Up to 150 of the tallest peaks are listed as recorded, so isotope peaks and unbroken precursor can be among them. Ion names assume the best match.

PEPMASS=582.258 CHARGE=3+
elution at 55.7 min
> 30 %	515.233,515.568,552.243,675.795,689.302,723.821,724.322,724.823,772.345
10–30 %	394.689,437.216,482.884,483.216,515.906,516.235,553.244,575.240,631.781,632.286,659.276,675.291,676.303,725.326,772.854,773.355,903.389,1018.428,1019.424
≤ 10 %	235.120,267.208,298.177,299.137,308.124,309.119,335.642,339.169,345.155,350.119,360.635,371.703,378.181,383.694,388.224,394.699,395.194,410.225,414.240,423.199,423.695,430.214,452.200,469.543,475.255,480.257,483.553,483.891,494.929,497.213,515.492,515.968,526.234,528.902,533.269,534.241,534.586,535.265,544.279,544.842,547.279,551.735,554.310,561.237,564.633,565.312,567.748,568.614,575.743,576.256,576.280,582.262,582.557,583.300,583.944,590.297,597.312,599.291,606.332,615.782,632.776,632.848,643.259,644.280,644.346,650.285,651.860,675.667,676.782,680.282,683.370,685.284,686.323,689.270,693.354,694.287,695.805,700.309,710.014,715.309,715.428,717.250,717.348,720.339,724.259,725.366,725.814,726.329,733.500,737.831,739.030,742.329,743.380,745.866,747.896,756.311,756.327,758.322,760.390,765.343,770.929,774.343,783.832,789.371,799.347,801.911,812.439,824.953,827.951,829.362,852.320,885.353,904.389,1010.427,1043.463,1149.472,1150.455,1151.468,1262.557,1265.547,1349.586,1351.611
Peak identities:
437.216 → y(3)
552.243 → y(4)
689.302 → y(5)
345.155 → y(5)^2+
394.689 → y(6)^2+
903.389 → y(7)
452.200 → y(7)^2+
1018.428 → y(8)
1149.472 → y(9)
575.240 → y(9)^2+
1262.557 → y(10)
631.781 → y(10)^2+
1349.586 → y(11)
675.291 → y(11)^2+
723.821 → y(12)^2+
772.345 → y(13)^2+
515.233 → y(13)^3+
829.362 → y(15)^2+
299.137 → b(4)
534.241 → y(4)-18
715.309 → y(12)-17^2+
378.181 → b(5)-18
576.256 → prec-18^3+
582.262 → prec^3+
298.177 → internal PSL
339.169 → internal GPPS
659.276 → internal PSLMDD
395.194 → y(6)^2+ isotope
515.568 → y(13)^3+ isotope
515.906 → y(13)^3+ 2nd isotope
516.235 → y(13)^3+ 3rd isotope
553.244 → y(4) isotope
575.743 → y(9)^2+ isotope
632.286 → y(10)^2+ isotope
724.322 → y(12)^2+ isotope
724.823 → y(12)^2+ 2nd isotope
725.326 → y(12)^2+ 3rd isotope
904.389 → y(7) isotope
1019.424 → y(8) isotope
Plausible peptides:
1. SGGPPSLMDDVHDFDR (99%)
Calculated mass: 1743.7522 Da
Matched intensity: 55%
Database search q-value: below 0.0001
Measured neutral mass: 1743.752 Da
Order not shown by the fragments: F14-R16

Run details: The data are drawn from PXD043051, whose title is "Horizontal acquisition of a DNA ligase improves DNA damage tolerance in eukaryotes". Biological source: Adineta vaga. Conditions of this sample: material: whole animal soluble protein extract. Peptides were produced with trypsin as the protease. The measurements were made on timsTOF Pro.